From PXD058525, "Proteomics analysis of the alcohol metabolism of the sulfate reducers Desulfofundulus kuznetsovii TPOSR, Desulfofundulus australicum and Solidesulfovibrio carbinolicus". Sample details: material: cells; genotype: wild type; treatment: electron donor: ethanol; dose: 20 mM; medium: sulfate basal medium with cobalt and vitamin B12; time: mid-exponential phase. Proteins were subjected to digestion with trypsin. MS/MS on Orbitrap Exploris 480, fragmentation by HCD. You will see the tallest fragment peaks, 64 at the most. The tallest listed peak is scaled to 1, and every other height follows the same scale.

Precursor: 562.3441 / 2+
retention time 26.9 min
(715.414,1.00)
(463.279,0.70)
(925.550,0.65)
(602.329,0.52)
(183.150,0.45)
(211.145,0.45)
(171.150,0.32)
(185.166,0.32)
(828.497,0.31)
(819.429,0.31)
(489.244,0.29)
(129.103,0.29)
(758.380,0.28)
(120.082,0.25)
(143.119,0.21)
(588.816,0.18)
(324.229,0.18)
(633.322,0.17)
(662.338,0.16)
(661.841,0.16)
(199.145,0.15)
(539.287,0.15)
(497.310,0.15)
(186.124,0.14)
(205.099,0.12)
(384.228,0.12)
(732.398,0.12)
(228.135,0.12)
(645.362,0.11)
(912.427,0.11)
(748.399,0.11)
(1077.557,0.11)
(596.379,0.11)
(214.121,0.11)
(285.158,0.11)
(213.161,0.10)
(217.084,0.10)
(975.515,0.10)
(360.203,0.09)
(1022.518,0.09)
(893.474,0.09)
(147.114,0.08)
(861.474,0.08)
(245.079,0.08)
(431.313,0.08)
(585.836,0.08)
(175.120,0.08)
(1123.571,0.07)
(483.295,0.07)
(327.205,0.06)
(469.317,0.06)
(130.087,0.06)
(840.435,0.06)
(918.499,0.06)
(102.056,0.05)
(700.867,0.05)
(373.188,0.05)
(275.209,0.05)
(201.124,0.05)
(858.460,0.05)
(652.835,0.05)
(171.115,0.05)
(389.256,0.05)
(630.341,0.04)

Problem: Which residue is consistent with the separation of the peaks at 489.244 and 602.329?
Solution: Observed 113.085, residue mass 113.084, matched to leucine or isoleucine (L/I).

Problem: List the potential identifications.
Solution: VVPLLIEQGR
Reliability: 90%

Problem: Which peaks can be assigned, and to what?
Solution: {"imm. E": 102.056, "a2+": 171.150, "y1+": 175.120, "b2+": 199.145, "internal PLL": 324.229, "y3+": 360.203, "y8++": 463.279, "y4+": 489.244, "y5+": 602.329, "y6+": 715.414, "y7+": 828.497, "y8+": 925.550}
Likely co-fragmented peptide: IVGGVAVINVGAATETEMKEKK (4+, m/z 561.81): y1+ 147.114, b2+ 213.161, y2+ 275.209, b4+ 327.205, b6+ 497.310, b7+ 596.379, y8+ 1022.518, y9+ 1123.571